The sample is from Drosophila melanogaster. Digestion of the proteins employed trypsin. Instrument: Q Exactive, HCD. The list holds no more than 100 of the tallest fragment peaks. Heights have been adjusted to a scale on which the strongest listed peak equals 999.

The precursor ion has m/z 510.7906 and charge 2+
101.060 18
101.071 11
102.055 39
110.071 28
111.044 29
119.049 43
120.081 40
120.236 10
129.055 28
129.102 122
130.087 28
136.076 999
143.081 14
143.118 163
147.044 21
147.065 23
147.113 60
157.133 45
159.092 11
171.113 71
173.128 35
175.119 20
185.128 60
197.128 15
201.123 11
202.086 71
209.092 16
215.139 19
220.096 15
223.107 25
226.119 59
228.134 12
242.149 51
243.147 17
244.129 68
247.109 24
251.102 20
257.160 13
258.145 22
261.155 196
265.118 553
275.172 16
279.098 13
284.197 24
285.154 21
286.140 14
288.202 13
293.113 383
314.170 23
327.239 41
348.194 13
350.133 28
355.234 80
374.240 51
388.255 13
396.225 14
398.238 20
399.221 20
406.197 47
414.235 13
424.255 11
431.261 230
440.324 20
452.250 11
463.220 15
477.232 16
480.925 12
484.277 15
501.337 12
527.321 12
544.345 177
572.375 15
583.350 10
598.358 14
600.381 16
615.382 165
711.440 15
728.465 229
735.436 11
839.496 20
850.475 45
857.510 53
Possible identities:
#1 YELAIGLNK, probability 99%
Modified residues: none; Monoisotopic mass: 1019.5651 Da; Mass error: +1.5 ppm; Explained intensity: 80%; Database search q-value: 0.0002; Source protein: Large ribosomal subunit protein eL36 (RpL36, P49630); Position in protein: 5-13; Stretches of unproven order: none
Labelled peaks: 102.055 [immonium E], 129.102 [y1-H2O], 130.087 [y1-NH3], 136.076 [immonium Y], 143.118 [internal IG-CO], 147.113 [y1], 157.133 [internal LA-CO], 171.113 [internal IG], 185.128 [internal LA], 228.134 [internal LN], 242.149 [internal AIG], 243.147 [y2-H2O], 244.129 [y2-NH3], 261.155 [y2], 265.118 [a2], 284.197 [internal IGL], 285.154 [internal GLN], 293.113 [b2], 314.170 [internal ELA], 355.234 [internal LAIG], 374.240 [y3], 398.238 [internal IGLN], 406.197 [b3], 414.235 [y4-NH3], 431.261 [y4], 477.232 [b4], 527.321 [y5-NH3], 544.345 [y5], 598.358 [y6-NH3], 615.382 [y6], 711.440 [y7-NH3], 728.465 [y7], 839.496 [y8-H2O], 857.510 [y8]